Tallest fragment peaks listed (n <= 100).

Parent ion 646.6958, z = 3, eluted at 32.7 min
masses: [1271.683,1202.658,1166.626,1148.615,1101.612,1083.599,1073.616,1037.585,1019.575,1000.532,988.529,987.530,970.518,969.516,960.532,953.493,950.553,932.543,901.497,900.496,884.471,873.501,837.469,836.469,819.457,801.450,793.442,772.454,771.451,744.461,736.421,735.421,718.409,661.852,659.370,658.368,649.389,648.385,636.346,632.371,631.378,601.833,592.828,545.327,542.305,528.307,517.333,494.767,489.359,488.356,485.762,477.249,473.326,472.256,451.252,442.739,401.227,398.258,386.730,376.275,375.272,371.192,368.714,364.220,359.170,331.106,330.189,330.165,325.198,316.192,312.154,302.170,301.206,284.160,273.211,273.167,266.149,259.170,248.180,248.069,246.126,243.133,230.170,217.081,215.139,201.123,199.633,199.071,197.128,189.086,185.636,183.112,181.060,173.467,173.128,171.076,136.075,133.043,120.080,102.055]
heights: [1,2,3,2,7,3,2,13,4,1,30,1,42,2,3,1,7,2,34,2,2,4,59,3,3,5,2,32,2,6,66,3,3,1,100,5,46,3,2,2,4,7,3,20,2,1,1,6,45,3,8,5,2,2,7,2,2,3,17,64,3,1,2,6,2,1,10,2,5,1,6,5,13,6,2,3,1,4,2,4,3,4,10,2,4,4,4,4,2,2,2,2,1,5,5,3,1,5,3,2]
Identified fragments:
m/z 376.275: y1
m/z 489.359: y2
m/z 649.389: y3
m/z 325.198: y3^2
m/z 736.421: y4
m/z 368.714: y4^2
m/z 837.469: y5
m/z 950.553: y6
m/z 1037.585: y7
m/z 1166.626: y8
m/z 301.206: b1
m/z 398.258: b2
m/z 545.327: b3
m/z 659.370: b4
m/z 772.454: b5
m/z 901.497: b6
m/z 988.529: b7
m/z 1101.612: b8
m/z 1202.658: b9
m/z 631.378: y3-H2O
m/z 718.409: y4-H2O
m/z 932.543: y6-H2O
m/z 1019.575: y7-H2O
m/z 1148.615: y8-H2O
m/z 884.471: b6-NH3
m/z 970.518: b7-H2O
m/z 1083.599: b8-H2O
m/z 1271.683: b10-H2O
m/z 273.211: a1
m/z 517.333: a3
m/z 744.461: a5
m/z 873.501: a6
m/z 960.532: a7
m/z 1073.616: a8
m/z 171.076: internal TS-H2O
m/z 173.128: internal SL-CO
m/z 183.112: internal SL-H2O
m/z 189.086: internal TS
m/z 197.128: internal LT-H2O
m/z 199.071: internal ES-H2O
m/z 201.123: internal SL
m/z 215.139: internal LT
m/z 217.081: internal ES
m/z 243.133: internal LE
m/z 248.069: internal SC[+57.0215]
m/z 284.160: internal SLT-H2O
m/z 302.170: internal SLT
m/z 312.154: internal LES-H2O
m/z 330.165: internal LES
m/z 359.170: internal PFN
m/z 472.256: internal PFNL
m/z 102.055: E immonium
m/z 120.080: F immonium
m/z 133.043: C(cam) immonium
m/z 230.170: cleaved tag
Assignment: [+229.1629]-APFNLESLTSC[+57.0215]IK[+229.1629]
Confidence: almost certain
Chemical formula: C81[13C]8H146N18[15N]2O25S | Theoretical neutral mass: 1937.0698 Da | Error: -2.2 ppm | Order not fixed by the main ion series: none

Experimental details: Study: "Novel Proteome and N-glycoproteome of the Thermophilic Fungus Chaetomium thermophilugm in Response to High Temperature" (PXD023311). Sampled organism(s): Thermochaetoides thermophila. Conditions of this sample: strain: CGMCC 3.17990; material: mycelium; medium: CCM medium; time: 3 days growth; temperature: 30, 50 and 55 °C mixed in one TMT set; fraction: 3. The protease used was trypsin. Fragmentation was carried out by HCD, with Q Exactive Plus as the instrument.